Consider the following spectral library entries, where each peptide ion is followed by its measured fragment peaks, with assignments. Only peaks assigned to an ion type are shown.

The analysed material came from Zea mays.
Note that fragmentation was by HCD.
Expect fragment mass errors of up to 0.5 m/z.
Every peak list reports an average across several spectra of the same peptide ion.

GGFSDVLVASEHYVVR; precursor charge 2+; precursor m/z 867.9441
464.27 17 b5
465.26 3 b5 isotope
518.36 15 y4-18
536.38 14 y4
545.31 11 b6-18
563.34 16 b6
636.61 6 y11(2+)
648.43 6 a7
658.43 9 b7-18
673.47 23 y5
674.49 8 y5 isotope
676.44 12 b7
677.41 4 b7 isotope
747.46 4 a8
775.50 5 b8
802.55 13 y6
803.54 6 y6 isotope
889.55 47 y7
890.56 23 y7 isotope
943.52 4 y8-17
960.57 100 y8
961.56 41 y8 isotope
1041.66 2 y9-18
1042.59 4 y9-17
1059.64 84 y9
1060.64 41 y9 isotope
1155.70 3 y10-17
1172.72 76 y10
1173.72 41 y10 isotope
1271.80 14 y11
1272.81 9 y11 isotope
1386.82 10 y12
1473.85 4 y13
Estimated confidence: near certain, 99%

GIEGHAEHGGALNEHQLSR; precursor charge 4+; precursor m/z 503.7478
143.27 100 a2
171.30 12 b2
175.23 13 y1
262.31 12 y2
320.97 20 y5(2+)
375.40 21 y3
377.34 9 b12(3+)
440.48 7 y12(3+)
442.47 7 y7(2+)
473.44 7 b10(2+)
485.42 9 y4-18
486.41 12 y4-17
552.99 18 y15(3+)
565.63 8 b12(2+)
571.88 16 y16(3+)
591.61 20 y11(2+)
615.02 29 y17(3+)
640.48 32 y5
641.49 12 y5 isotope
660.16 30 y12(2+)
724.65 7 y13(2+)
760.19 17 y14(2+)
769.53 15 y6
828.52 6 y15(2+)
883.53 25 y7
884.51 10 y7 isotope
996.63 8 y8
1181.69 12 y11
1182.68 7 y11 isotope
Estimated confidence: near certain, 99%

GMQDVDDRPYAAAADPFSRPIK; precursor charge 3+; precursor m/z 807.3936
147.16 22 y1
189.17 15 b2
422.95 100 y7(2+)
432.24 16 b4
747.51 36 y6
917.52 18 b8
945.68 44 y17(2+)
959.61 37 y8
960.62 15 y8 isotope
1030.68 30 y9
1101.63 20 y10
1107.93 16 y20-18(2+) or y20-17(2+)
1172.68 9 y11
Estimated confidence: near certain, 99%